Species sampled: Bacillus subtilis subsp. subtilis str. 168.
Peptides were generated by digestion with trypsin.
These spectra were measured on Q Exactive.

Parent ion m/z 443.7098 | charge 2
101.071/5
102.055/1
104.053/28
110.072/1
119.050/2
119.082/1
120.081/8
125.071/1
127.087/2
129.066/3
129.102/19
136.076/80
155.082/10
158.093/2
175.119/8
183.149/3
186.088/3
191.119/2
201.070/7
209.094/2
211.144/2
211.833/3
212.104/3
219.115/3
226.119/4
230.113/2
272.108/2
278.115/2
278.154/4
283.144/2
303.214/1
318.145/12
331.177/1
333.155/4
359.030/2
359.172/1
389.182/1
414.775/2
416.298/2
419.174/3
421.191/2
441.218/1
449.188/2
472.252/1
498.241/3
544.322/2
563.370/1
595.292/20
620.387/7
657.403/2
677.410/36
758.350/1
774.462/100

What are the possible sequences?
1. GAYPGYMK (firm)

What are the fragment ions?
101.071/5 a2+
102.055/1 unknown
104.053/28 imm M
110.072/1 unknown
119.050/2 unknown
119.082/1 unknown
120.081/8 unknown
125.071/1 unknown
127.087/2 unknown
129.066/3 b2+
129.102/19 y1-H2O+
136.076/80 imm Y
155.082/10 unknown
158.093/2 unknown
175.119/8 unknown
183.149/3 unknown
186.088/3 unknown
191.119/2 unknown
201.070/7 unknown
209.094/2 unknown
211.144/2 unknown
211.833/3 unknown
212.104/3 unknown
219.115/3 unknown
226.119/4 unknown
230.113/2 unknown
272.108/2 unknown
278.115/2 unknown
278.154/4 y2+
283.144/2 unknown
303.214/1 unknown
318.145/12 YPG internal
331.177/1 unknown
333.155/4 unknown
359.030/2 unknown
359.172/1 unknown
389.182/1 b4+
414.775/2 unknown
416.298/2 unknown
419.174/3 unknown
421.191/2 unknown
441.218/1 y3+
449.188/2 PGYM internal
472.252/1 unknown
498.241/3 y4+
544.322/2 unknown
563.370/1 unknown
595.292/20 y5+
620.387/7 unknown
657.403/2 unknown
677.410/36 unknown
758.350/1 y6+
774.462/100 unknown

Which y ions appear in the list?
y2, y3, y4, y5 and y6.

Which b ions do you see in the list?
b2 and b4.

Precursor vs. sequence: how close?
The expected m/z is 443.7100, making the error -0.5 ppm.

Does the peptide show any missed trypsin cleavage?
Missed sites: 0.